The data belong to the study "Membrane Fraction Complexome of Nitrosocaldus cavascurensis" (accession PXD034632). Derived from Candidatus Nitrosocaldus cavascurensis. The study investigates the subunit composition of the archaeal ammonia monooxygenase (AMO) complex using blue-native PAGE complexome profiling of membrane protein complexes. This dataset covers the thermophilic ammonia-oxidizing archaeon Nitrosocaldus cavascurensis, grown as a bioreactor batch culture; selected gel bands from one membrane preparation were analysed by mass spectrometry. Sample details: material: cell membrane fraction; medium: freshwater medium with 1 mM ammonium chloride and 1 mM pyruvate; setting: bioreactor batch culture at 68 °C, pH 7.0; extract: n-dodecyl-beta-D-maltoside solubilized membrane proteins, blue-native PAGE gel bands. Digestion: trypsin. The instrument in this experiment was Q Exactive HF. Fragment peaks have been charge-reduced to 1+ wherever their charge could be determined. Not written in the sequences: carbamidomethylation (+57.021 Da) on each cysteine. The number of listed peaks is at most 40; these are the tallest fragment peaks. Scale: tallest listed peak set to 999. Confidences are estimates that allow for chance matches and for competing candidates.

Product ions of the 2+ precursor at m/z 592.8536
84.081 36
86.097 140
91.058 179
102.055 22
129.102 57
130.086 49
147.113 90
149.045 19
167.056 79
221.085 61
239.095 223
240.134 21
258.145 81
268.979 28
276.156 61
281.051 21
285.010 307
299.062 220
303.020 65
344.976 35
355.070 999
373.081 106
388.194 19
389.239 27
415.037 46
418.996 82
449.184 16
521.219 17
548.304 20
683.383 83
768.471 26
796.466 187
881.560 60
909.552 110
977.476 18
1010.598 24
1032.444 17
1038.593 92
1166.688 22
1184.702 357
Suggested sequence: GSSRPVVLIEK (prob. 0.99)
Calculated mass: 1183.6925 Da
Mass error: +0.1 ppm
Explained intensity: 37%
Cleavages seen: 5 of 10
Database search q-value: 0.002
Species: Candidatus Nitrosocaldus
Precursor neutral mass: 1183.693 Da
Residues the ladder does not order: G1-R4, P5-V7
Annotation:
  1184.702 precursor+
  796.466 b8+
  86.097 imm(L/I)
  909.552 b9+
  1038.593 b10+
  147.113 y1+
  683.383 b7+
  258.145 y2-H2O+
  276.156 y2+
  881.560 a9+
  129.102 y1-H2O+
  130.086 y1-NH3+
  84.081 imm(K-NH3)
  389.239 y3+
  768.471 a8+
  1010.598 a10+
  102.055 imm(E)
  388.194 b4+